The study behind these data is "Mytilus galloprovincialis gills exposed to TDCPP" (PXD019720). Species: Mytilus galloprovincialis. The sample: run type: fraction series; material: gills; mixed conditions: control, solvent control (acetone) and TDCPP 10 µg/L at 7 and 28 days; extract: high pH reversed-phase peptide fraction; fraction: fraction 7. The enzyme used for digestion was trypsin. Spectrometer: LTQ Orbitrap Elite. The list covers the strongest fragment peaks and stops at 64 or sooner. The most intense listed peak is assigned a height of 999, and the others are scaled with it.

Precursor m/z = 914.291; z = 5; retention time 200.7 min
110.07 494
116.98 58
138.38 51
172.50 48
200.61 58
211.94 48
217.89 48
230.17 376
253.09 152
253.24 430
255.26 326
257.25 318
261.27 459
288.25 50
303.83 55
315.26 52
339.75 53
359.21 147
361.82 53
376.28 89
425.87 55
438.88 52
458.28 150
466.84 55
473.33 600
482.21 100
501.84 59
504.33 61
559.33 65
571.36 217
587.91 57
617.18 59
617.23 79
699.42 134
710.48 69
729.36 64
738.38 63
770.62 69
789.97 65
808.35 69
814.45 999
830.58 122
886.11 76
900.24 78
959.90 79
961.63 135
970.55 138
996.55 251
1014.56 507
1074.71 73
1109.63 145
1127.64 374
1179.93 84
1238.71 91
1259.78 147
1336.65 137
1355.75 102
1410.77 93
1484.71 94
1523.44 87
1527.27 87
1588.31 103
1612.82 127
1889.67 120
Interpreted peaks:
- 376.28: y1 +K(tmt)
- 473.33: y2 +P
- 830.58: y3 +K(tmt)
- 961.63: y4 +M
- 1074.71: y5 +L
- 1259.78: y7 +GQ
- 359.21: b1 +(tmt)-E
- 458.28: b2 +V
- 571.36: b3 +I
- 699.42: b4 +Q
- 814.45: b5 +D
- 1014.56: b7 +VT
- 1127.64: b8 +L
- 996.55: b7-H2O
- 1109.63: b8-H2O
- 253.09: int(HD)
- 110.07: immonium H
- 230.17: cleaved tag
Candidate: (tmt)-EVIQDVTLHDLDIANARPQGGQDIMSMMGQLMK(tmt)PK(tmt) (probable, 90%)
Modified residues: a TMT 6/10/11-plex tag on the N-terminus, a TMT 6/10/11-plex tag on K33 and a TMT 6/10/11-plex tag on K35
Chemical formula: C188[13C]12H335N50[15N]3O59S4
Bond coverage: 13 of 34
Species: Mytilus galloprovincialis
Observed mass: 4566.419 Da
Stretches of unproven order: V6-T7, H9-M28, G29-Q30